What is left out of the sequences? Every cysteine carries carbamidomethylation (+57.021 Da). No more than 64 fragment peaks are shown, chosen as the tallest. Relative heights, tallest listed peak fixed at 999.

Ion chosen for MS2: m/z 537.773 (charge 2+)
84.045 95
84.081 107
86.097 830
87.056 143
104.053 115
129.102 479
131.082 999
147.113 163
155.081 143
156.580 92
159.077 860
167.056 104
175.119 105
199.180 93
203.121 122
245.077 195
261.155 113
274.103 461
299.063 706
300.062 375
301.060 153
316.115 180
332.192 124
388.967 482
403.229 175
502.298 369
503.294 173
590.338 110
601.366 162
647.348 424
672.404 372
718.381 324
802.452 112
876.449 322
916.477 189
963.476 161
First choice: SADEAVVAANK
Probability correct: 99%
Molecular formula: C44H75N13O18
Bond coverage: 9 of 10
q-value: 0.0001
Observed mass: 1073.531 Da
Residues the ladder does not order: S1-A2
Ions assigned: 131.082 (a2), 159.077 (b2), 129.102 (y1-H2O), 274.103 (b3), 672.404 (y7), 502.298 (y5), 916.477 (y9), 316.115 (int. ADE), 403.229 (y4), 147.113 (y1), 601.366 (y6), 87.056 (immonium N), 332.192 (y3), 261.155 (y2), 84.081 (immonium K-NH3), 84.045 (immonium E-H2O)

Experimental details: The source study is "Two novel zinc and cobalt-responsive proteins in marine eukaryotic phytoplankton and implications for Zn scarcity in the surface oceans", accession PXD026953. The sample: organism: Thalassiosira pseudonana; strain: CCMP1335; material: whole cells; treatment: zinc added (no cobalt); time: log phase; medium: EDTA-buffered trace metal seawater medium. Proteins were subjected to digestion with trypsin. Spectrometer: Q Exactive.